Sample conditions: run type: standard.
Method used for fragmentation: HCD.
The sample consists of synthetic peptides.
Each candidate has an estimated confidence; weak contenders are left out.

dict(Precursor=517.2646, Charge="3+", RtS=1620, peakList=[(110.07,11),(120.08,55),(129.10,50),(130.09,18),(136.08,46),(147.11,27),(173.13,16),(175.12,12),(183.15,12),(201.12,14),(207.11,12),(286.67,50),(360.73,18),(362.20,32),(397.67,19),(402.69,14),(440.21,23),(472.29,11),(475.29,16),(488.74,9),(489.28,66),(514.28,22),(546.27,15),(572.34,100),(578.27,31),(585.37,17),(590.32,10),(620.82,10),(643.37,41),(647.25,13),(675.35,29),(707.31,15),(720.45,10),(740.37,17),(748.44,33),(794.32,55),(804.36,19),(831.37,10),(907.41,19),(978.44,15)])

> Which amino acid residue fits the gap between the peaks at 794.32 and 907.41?
For a gap of 113.09, the match is leucine or isoleucine (L/I), with residue mass 113.08.

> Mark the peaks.
572.34 [y5], 794.32 [b6], 120.08 [immonium F], 129.10 [y1-H2O], 286.67 [y5++], 362.20 [y3], 147.11 [y1], 907.41 [b7], 397.67 [b6++], 130.09 [y1-NH3], 173.13 [int(LS-CO)], 475.29 [y4], 978.44 [b8], 201.12 [int(LS)]

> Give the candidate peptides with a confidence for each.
{"FNRC[Carbamidomethyl]TDLAPLSQK": "99%"}

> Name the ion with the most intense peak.
It is y5 at m/z 572.34: the last 5 residues (PLSQK), charge 1+.

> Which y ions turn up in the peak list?
y1, y3, y4 and y5.

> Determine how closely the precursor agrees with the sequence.
Computed m/z 517.2646, giving +0.1 ppm error.